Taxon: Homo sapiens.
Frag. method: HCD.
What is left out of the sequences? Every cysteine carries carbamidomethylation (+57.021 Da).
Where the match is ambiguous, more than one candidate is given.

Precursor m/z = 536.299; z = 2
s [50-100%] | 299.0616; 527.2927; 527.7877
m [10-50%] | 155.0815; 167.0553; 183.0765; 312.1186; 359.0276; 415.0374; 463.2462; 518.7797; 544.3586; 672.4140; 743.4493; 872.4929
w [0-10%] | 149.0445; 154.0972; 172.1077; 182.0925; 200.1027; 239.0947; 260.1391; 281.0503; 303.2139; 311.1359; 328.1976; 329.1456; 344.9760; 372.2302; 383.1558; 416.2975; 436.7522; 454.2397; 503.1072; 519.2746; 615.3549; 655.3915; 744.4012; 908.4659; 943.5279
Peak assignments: 303.2139 (y2) | 416.2975 (y3) | 544.3586 (y4) | 672.4140 (y5) | 743.4493 (y6) | 372.2302 (y6^2) | 872.4929 (y7) | 436.7522 (y7^2) | 943.5279 (y8) | 200.1027 (b2) | 329.1456 (b3) | 463.2462 (b8^2) | 655.3915 (y5-NH3) | 328.1976 (y5-NH3^2) | 182.0925 (b2-H2O) | 183.0765 (b2-NH3) | 311.1359 (b3-H2O) | 312.1186 (b3-NH3) | 383.1558 (b4-NH3) | 908.4659 (b8-NH3) | 454.2397 (b8-H2O^2) | 172.1077 (a2) | 527.2927 (precursor-H2O^2) | 527.7877 (precursor-NH3^2)
Ranked matches:
1. QAEAQQLRK: confident
Modified residues: none
Elemental formula: C44H78N16O15
Monoisotopic mass: 1070.5833 Da
Bonds covered: 8 of 8
Organism: Homo sapiens
Precursor neutral mass: 1070.583 Da